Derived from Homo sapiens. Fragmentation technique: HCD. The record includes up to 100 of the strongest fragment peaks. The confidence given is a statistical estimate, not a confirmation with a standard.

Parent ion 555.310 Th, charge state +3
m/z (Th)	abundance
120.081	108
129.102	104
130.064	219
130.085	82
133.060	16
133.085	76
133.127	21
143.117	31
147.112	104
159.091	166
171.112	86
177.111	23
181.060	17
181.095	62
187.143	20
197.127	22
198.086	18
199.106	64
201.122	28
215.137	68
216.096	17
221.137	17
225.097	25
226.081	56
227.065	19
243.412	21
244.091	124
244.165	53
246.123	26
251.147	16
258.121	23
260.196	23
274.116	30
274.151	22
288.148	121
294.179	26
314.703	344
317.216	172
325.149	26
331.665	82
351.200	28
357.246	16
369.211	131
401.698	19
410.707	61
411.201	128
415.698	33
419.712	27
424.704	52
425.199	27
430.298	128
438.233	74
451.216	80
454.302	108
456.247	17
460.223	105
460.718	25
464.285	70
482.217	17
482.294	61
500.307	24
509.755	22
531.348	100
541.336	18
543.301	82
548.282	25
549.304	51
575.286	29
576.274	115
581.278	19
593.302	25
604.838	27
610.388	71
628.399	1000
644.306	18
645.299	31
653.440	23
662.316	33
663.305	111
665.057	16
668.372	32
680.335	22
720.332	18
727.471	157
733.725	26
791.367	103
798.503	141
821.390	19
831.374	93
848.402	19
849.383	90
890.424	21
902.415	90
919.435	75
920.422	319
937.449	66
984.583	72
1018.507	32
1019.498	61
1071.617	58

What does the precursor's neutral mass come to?
1662.908 Da, calculated as (m/z − 1.00728) × 3.

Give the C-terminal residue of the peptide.
K (lysine).

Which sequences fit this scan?
QDVLHSWAVPTLGLK (99%)

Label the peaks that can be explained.
  129.102 y1-H2O
  130.085 y1-NH3
  143.117 internal AV-CO
  147.112 y1
  159.091 immonium W
  171.112 internal AV
  181.095 internal PT-H2O
  187.143 internal TL-CO
  197.127 internal VP
  199.106 internal PT
  215.137 internal TL
  216.096 a2
  225.097 internal HS
  226.081 b2-H2O
  227.065 b2-NH3
  244.091 b2
  246.123 internal SW-CO
  251.147 internal LH
  258.121 internal WA
  260.196 y2
  274.116 internal SW
  288.148 b5-H2O^2+
  314.703 y6^2+
  317.216 y3
  325.149 b3-H2O
  331.665 b6-H2O^2+
  369.211 internal AVPT
  424.704 b7-H2O^2+
  425.199 b7-NH3^2+
  430.298 y4
  438.233 b4-H2O
  456.247 b4
  460.223 b8-H2O^2+
  460.718 b8-NH3^2+
  482.294 internal PTLGL
  509.755 b9-H2O^2+
  531.348 y5
  549.304 parent-H2O^3+
  575.286 b5-H2O
  576.274 b5-NH3
  593.302 b5
  604.838 y11^2+
  610.388 y6-H2O
  628.399 y6
  662.316 b6-H2O
  663.305 b6-NH3
  680.335 b6
  727.471 y7
  798.503 y8
  848.402 b7-H2O
  849.383 b7-NH3
  919.435 b8-H2O
  920.422 b8-NH3
  937.449 b8
  984.583 y9
  1018.507 b9-H2O
  1019.498 b9-NH3
  1071.617 y10

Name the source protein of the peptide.
Cytochrome c oxidase subunit 2 (MT-CO2, P00403), residues 157 to 171.

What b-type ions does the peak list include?
b2, b4, b5, b6 and b8.

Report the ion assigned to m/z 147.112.
The ion at m/z 147.112 is y1, corresponding to the last residue (K), charge 1+.

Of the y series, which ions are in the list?
y1, y2, y3, y4, y5, y6, y7, y8, y9, y10 and y11.